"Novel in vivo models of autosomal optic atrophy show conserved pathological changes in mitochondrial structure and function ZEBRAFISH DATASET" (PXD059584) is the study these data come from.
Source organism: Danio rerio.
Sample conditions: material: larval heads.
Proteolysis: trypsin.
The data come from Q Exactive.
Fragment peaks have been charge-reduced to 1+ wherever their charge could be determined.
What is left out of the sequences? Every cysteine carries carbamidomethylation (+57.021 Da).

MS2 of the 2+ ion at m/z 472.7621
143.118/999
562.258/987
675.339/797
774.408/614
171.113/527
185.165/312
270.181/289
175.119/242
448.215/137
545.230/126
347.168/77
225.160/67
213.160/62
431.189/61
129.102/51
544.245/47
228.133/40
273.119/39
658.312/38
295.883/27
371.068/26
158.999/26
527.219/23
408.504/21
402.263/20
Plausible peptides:
#1 GIVINTGDR - 99%
PTMs: none; Calculated monoisotopic mass: 943.5087 Da; Precursor error: +1.0 ppm; Bond coverage: 6 of 8
Fragment annotation: {"143.12": "a2", "171.11": "b2", "175.12": "y1", "185.17": "internal-IV-CO", "213.16": "internal-IV", "228.13": "internal-IN", "270.18": "b3", "273.12": "y2-NH3", "347.17": "y3", "431.19": "y4-NH3", "448.22": "y4", "544.25": "y5-H2O", "545.23": "y5-NH3", "562.26": "y5", "658.31": "y6-NH3", "675.34": "y6", "774.41": "y7"}